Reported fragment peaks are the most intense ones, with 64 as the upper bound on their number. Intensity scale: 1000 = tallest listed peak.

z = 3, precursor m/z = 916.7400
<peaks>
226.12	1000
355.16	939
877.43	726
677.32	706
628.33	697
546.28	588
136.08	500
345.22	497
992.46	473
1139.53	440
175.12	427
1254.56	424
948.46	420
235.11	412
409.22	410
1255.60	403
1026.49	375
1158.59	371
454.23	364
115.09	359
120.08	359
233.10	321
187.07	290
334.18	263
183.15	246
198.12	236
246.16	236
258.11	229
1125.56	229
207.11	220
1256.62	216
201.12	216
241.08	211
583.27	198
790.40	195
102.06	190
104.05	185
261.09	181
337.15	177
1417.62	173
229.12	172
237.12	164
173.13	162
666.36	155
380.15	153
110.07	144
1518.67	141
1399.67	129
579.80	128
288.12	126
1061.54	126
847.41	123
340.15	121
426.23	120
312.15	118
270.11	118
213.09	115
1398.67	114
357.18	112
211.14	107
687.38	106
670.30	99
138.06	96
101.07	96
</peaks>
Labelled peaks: {"175.12": "y1 +R", "246.16": "y2 +A", "409.22": "y3 +Y", "546.28": "y4 +H", "677.32": "y5 +M", "790.40": "y6 +I", "877.43": "y7 +S", "992.46": "y8 +D", "1139.53": "y9 +F", "1254.56": "y10 +D", "1417.62": "y11 +Y", "1518.67": "y12 +T", "261.09": "b2 +ME", "233.10": "a2", "270.11": "internal GET-H2O", "288.12": "internal GET", "337.15": "internal EPQ-H2O", "355.16": "internal EPQ", "357.18": "internal QEV", "380.15": "internal TYD", "454.23": "internal PQEV", "583.27": "internal PQEVE", "670.30": "internal PQEVES", "101.07": "imm(Q)", "102.06": "imm(E)", "104.05": "imm(M)", "110.07": "imm(H)", "120.08": "imm(F)", "136.08": "imm(Y)"}
Call: MEPQEVESLGETYDFDSIMHYAR at M+1 (strong)
Molecular formula: C119H175N29O42S2 | Theoretical neutral mass: 2746.1891 Da | Bond coverage: 13 of 22 | Source protein: Bone morphogenetic protein 1 (BMP1, P13497) | Position in protein: 252-274 | Observed mass: 2747.198 Da (M+1 peak) | Order taken from the database: M1-E2, P3-E11

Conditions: Sample source (organism): Homo sapiens. Proteome profiling of primary human endothelial cells and fibroblasts activated with interleukin 1-beta, fractionated into secreted, cytoplasmic and nuclear proteins, to define cell type-specific inflammatory signatures. This dataset holds the secreted proteins (supernatant) of stimulated dermal fibroblasts, three biological replicates each injected twice. Experimental condition: material: cell culture supernatant; extract: secreted protein fraction; treatment: interleukin 1-beta; method: data-dependent LC-MS/MS, Q Exactive, label-free. Digestion enzyme: trypsin. Fragmentation: HCD.